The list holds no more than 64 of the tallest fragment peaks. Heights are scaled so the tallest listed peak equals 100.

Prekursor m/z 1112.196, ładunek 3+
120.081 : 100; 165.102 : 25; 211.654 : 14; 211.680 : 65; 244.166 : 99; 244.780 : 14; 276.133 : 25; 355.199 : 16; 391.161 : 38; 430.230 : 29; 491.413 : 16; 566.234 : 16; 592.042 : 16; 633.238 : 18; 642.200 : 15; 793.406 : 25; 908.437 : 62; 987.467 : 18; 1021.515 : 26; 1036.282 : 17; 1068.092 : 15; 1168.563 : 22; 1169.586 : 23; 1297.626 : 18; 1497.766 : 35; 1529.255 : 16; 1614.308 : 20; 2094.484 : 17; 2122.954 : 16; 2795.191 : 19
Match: EMFQDISPIEDFTGNLSLEFIDYSLGEPK
ID confidence: highly likely
Formula: C151H224N32O51S
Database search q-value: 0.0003
Protein match: DNA-directed RNA polymerase subunit beta (rpoB, P37870)
Location: 47-75
Peak annotations: 120.08 is F immonium, 244.17 is y2, 276.13 is FQ internal, 355.20 is y3-H2O, 391.16 is FQD internal, 430.23 is y4, 633.24 is b5-H2O, 793.41 is y7, 908.44 is y8, 1021.52 is y9, 1297.63 is y11, 1497.77 is y13, 1529.26 is y27-NH3^2+

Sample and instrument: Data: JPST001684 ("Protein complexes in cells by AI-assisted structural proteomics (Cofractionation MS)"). Sample from Bacillus subtilis subsp. subtilis str. 168. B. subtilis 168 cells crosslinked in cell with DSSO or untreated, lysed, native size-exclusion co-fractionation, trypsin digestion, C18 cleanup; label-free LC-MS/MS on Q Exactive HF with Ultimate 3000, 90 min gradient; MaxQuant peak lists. Sample details: strain: 168. The enzyme used for digestion was trypsin.